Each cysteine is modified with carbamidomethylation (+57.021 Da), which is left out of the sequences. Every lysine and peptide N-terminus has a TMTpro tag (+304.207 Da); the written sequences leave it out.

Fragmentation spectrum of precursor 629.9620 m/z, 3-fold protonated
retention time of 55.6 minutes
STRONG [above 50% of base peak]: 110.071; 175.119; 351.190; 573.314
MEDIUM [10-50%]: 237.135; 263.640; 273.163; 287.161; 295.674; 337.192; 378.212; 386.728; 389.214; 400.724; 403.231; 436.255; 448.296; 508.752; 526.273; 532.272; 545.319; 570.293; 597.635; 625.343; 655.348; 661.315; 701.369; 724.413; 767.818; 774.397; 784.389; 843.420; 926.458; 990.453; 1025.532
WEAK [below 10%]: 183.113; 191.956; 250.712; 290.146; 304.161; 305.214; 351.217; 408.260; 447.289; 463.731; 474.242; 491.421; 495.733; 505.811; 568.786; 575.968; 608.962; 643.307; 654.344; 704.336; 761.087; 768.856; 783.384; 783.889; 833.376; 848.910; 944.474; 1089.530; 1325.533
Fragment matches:
351.19,b3++
573.31,b2+
110.07,H immonium
175.12,y1+
436.26,b1+
661.32,y5+
843.42,y7-H3PO4+
287.16,b2++
400.72,b4++
545.32,a2+
508.75,b6-H3PO4++
701.37,b3+
990.45,y8-H3PO4+
774.40,y6+
532.27,y4+
403.23,y3+
474.24,b5++
408.26,a1+
304.16,y2+
643.31,y5-H2O+
305.21,tag ion
1089.53,y9-H3PO4+
495.73,y8-H3PO4++
Suggested sequence: MHQVM(+15.99)S(+79.97)IEEVER
How sure: 99%
Modifications: oxidation on M5 and phosphorylation on S6
Mass error: +2.6 ppm
Intensity explained: 51%
Bond coverage: 11 of 11
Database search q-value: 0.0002
Protein match: Charged multivesicular body protein 6 (Chmp6, P0C0A3)
Taxon: Mus musculus
Measured neutral mass: 1886.864 Da
Order not fixed by the main ion series: none

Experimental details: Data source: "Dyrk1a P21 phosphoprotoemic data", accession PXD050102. Organism of origin: Mus musculus. Experimental condition: material: whole brain; time: postnatal day 21; extract: phosphopeptide immunoaffinity enrichment. enzyme=trypsin. Instrument: Orbitrap Fusion; fragmentation: HCD.